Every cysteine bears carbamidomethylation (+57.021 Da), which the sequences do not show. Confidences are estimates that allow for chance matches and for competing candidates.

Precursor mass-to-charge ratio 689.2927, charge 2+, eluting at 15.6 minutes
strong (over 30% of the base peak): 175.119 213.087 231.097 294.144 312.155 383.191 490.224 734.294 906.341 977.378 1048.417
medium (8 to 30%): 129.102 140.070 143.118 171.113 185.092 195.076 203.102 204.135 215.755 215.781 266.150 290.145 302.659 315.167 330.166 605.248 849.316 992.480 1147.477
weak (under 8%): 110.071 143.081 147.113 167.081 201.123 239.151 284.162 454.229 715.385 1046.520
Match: ETVAAGDEDAEDR (high, 99%)
Modifications: none
Mass error: +1.2 ppm
From protein: Microfibrillar associated protein 1 (EmuJ_000149200, A0A087VZE9)
Taxon: Echinococcus multilocularis
Neutral mass: 1376.571 Da
Order not shown by the fragments: E1-T2, A10-E11
Ions assigned: 143.081 (int AA), 143.118 (int VA-CO), 171.113 (int VA), 175.119 (y1), 201.123 (int TV), 203.102 (a2), 213.087 (b2-H2O), 231.097 (b2), 290.145 (y2), 312.155 (b3-H2O), 330.166 (b3), 383.191 (b4-H2O), 454.229 (b5-H2O), 490.224 (y4), 605.248 (y5), 734.294 (y6), 849.316 (y7), 906.341 (y8), 977.378 (y9), 1048.417 (y10), 1147.477 (y11)

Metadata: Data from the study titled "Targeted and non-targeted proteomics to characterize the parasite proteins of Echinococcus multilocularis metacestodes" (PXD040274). Source species: Echinococcus multilocularis. Recorded for this sample: material: metacestode vesicle tissue; method: nanoLC C18, Q Exactive, data-dependent label-free. Enzyme: trypsin. For these spectra the fragmentation method was HCD.